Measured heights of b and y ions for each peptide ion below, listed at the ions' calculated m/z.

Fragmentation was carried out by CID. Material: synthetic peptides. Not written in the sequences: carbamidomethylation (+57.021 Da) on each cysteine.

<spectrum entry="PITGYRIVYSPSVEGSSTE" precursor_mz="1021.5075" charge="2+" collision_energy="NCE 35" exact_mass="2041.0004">
<masses>1063.594 1150.625 892.389 900.530 979.421 1433.779 1142.485 947.981 1562.821 609.236 801.462 897.457 688.378 853.941 1334.710 810.425 1241.553 708.305 480.194 972.981 1354.637 1510.738 781.914 795.337 916.439 1619.843 1706.875 1730.823 532.277 667.859 717.393 865.915 1247.678 1831.871 755.873</masses>
<heights>100.00 81.98 74.02 66.02 60.01 34.01 28.00 18.01 18.01 14.00 14.00 11.00 9.00 9.00 7.00 6.00 6.00 5.00 4.00 4.00 4.00 4.00 3.00 3.00 3.00 3.00 3.00 3.00 2.00 2.00 2.00 2.00 2.00 2.00 1.00</heights>
<label>"b9" "b10" "y9" "b8" "y10" "b13" "y11" "b18 2+" "b14" "y6" "b7" "b17 2+" "b6" "b16 2+" "b12" "b15 2+" "y12" "y7" "y5" "y18 2+" "y13" "y14" "b14 2+" "y8" "y17 2+" "b15" "b16" "y16" "b5" "b12 2+" "b13 2+" "y16 2+" "b11" "y17" "y14 2+"</label>
</spectrum>

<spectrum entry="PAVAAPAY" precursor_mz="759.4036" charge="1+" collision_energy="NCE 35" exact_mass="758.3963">
<masses>410.240 350.171 578.330 339.203 421.208 268.166 507.293 492.245 591.314 253.118</masses>
<heights>100.00 35.01 26.00 15.00 13.00 12.00 9.00 4.00 4.00 1.00</heights>
<label>"b5" "y3" "b7" "b4" "y4" "b3" "b6" "y5" "y6" "y2"</label>
</spectrum>

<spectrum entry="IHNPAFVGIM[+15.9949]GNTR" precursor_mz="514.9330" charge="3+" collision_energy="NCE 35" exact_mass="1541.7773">
<masses>594.266 475.266 382.690 447.231 548.784 764.372 779.420 432.224 418.724 505.758 680.352 836.441 390.210 354.179 707.350 297.637 577.295 634.316 533.283 340.679 684.840 863.440 949.525 276.167 462.246 646.824 251.150 589.803 175.119 365.193 715.354 267.145 541.277 1010.509</masses>
<heights>100.00 99.02 68.99 68.02 60.01 46.00 41.99 38.99 35.01 33.01 32.01 30.00 27.00 21.00 21.00 18.99 17.00 11.00 9.00 8.00 7.00 6.00 6.00 5.00 5.00 5.00 4.00 3.00 2.00 2.00 2.00 1.00 1.00 1.00</heights>
<label>"y5" "b9 2+" "y7 2+" "y4" "b10 2+" "y7" "b7" "y8 2+" "b8 2+" "y9 2+" "b6" "b8" "y3" "y6 2+" "y6" "y5 2+" "b11 2+" "b12 2+" "b5" "b6 2+" "b13 2+" "y8" "b9" "y2" "b4" "y12 2+" "b2" "y11 2+" "y1" "b3" "y13 2+" "b5 2+" "y10 2+" "y9"</label>
</spectrum>

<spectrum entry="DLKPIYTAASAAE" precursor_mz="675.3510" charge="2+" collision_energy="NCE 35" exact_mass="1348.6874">
<masses>601.824 566.306 617.838 993.489 1131.604 567.350 561.295 973.535 730.413 902.498 519.241 620.289 783.352 831.461 1202.642 1060.567 219.098 448.204 357.213 290.135 377.167 530.787 1121.584 896.436 416.234</masses>
<heights>100.00 35.01 35.01 27.00 25.00 20.00 16.00 16.00 14.00 13.00 12.00 11.00 10.00 10.00 10.00 9.00 8.00 8.00 7.00 6.00 6.00 5.00 5.00 4.00 3.00</heights>
<label>"b12 2+" "b11 2+" "y12 2+" "y10" "b11" "b5" "y11 2+" "b9" "b6" "b8" "y6" "y7" "y8" "b7" "b12" "b10" "y2" "y5" "b3" "y3" "y4" "b10 2+" "y11" "y9" "b7 2+"</label>
</spectrum>

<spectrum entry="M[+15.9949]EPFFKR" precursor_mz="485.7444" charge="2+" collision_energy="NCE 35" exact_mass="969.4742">
<masses>694.404 347.705 277.085 175.119 450.282 303.214 597.351 796.370 668.275 374.138 398.689 412.227 521.206 823.446</masses>
<heights>100.00 35.01 14.00 11.00 9.00 5.00 5.00 5.00 3.00 2.00 2.00 2.00 2.00 2.00</heights>
<label>"y5" "y5 2+" "b2" "y1" "y3" "y2" "y4" "b6" "b5" "b3" "b6 2+" "y6 2+" "b4" "y6"</label>
</spectrum>

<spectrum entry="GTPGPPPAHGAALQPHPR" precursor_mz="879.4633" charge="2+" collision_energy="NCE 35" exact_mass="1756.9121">
<masses>800.429 723.392 946.522 506.283 1252.643 675.346 751.902 1083.581 812.405 1251.671 1348.723 1502.797 634.342 818.463 889.500 1349.696 507.256 747.426 1124.585 1445.776 1486.755</masses>
<heights>100.00 28.00 7.00 6.00 5.00 4.00 4.00 4.00 3.00 3.00 3.00 3.00 2.00 2.00 2.00 2.00 1.00 1.00 1.00 1.00 1.00</heights>
<label>"y16 2+" "y14 2+" "y9" "y4" "b14" "b8" "y15 2+" "y10" "b9" "y12" "y13" "y15" "y5" "y7" "y8" "b15" "b6" "y6" "b13" "y14" "b16"</label>
</spectrum>

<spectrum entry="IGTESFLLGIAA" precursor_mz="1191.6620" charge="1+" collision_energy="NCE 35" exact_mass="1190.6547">
<masses>1102.614 1031.577 918.493 861.472 748.388 635.304 791.466 1021.556 401.203 704.434 1078.578</masses>
<heights>100.00 87.99 40.99 14.00 11.00 3.00 2.00 2.00 1.00 1.00 1.00</heights>
<label>"b11" "b10" "b9" "b8" "b7" "b6" "y8" "y10" "b4" "y7" "y11"</label>
</spectrum>

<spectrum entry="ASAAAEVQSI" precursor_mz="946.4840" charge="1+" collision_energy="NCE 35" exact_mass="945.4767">
<masses>815.389 728.357 600.299 501.230 788.415 717.378 646.341 575.304 446.261 875.447 347.193 372.188 301.151</masses>
<heights>100.00 85.99 83.01 18.99 11.00 10.00 9.00 8.00 6.00 4.00 2.00 2.00 1.00</heights>
<label>"b9" "b8" "b7" "b6" "y8" "y7" "y6" "y5" "y4" "y9" "y3" "b5" "b4"</label>
</spectrum>

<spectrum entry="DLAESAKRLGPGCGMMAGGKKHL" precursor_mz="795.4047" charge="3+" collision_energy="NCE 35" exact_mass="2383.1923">
<masses>1058.527 994.479 978.508 757.375 269.161 1078.548 899.474 934.992 835.426 1043.029 1041.569 639.394 672.323 710.431 700.833 841.471 984.547 871.463 873.410 1029.533 300.155 397.256 587.267 598.325 678.340 715.362 930.432 229.118 429.198 521.288 525.351 569.814 582.372 595.286 623.796 772.371 837.892 901.921 972.512 1246.585 436.235 515.270 516.230 1189.564 1343.638</masses>
<heights>100.00 36.01 24.00 18.01 15.00 15.00 11.00 11.00 10.00 10.00 9.00 7.00 7.00 7.00 6.00 6.00 6.00 5.00 5.00 4.00 3.00 3.00 3.00 3.00 3.00 3.00 3.00 2.00 2.00 2.00 2.00 2.00 2.00 2.00 2.00 2.00 2.00 2.00 2.00 2.00 1.00 1.00 1.00 1.00 1.00</heights>
<label>"b21 2+" "b20 2+" "y19 2+" "y15 2+" "y2" "y21 2+" "y17 2+" "y18 2+" "y16 2+" "y20 2+" "b10" "y6" "y13 2+" "y7" "y14 2+" "y8" "b9" "b8" "b17 2+" "y10" "b3" "y3" "b6" "b12 2+" "b13 2+" "b7" "b19 2+" "b2" "b4" "b10 2+" "y4" "b11 2+" "y5" "y11 2+" "y12 2+" "b15 2+" "b16 2+" "b18 2+" "y9" "y12" "b8 2+" "y10 2+" "b5" "y11" "y13"</label>
</spectrum>

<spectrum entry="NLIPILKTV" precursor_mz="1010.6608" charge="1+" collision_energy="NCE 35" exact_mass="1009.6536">
<masses>670.450 893.582 664.439 551.355 341.218 783.534 460.313 792.534 347.229 438.271 896.618</masses>
<heights>100.00 40.99 21.00 12.00 11.00 9.00 8.00 7.00 5.00 4.00 1.00</heights>
<label>"y6" "b8" "b6" "b5" "b3" "y7" "y4" "b7" "y3" "b4" "y8"</label>
</spectrum>

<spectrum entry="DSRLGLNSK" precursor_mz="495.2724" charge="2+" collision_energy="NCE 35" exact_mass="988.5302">
<masses>437.759 756.400 642.357 843.432 234.145 631.377 348.188 359.167 472.251 518.293 394.243 529.273</masses>
<heights>100.00 9.00 7.00 6.00 3.00 3.00 2.00 2.00 2.00 2.00 1.00 1.00</heights>
<label>"y8 2+" "b7" "b6" "b8" "y2" "y6" "y3" "b3" "b4" "y5" "y7 2+" "b5"</label>
</spectrum>

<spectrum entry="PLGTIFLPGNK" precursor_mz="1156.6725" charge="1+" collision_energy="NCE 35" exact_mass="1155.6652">
<masses>415.230 742.450 629.366 675.382 528.314 946.536 1010.567 482.297 788.466 839.503 369.213 889.514 1059.620 896.524</masses>
<heights>100.00 70.85 68.75 58.35 41.67 39.58 14.59 12.50 12.50 8.33 6.25 6.25 6.25 4.17</heights>
<label>"y4" "b7" "b6" "y6" "y5" "y9" "b10" "b5" "y7" "b8" "b4" "y8" "y10" "b9"</label>
</spectrum>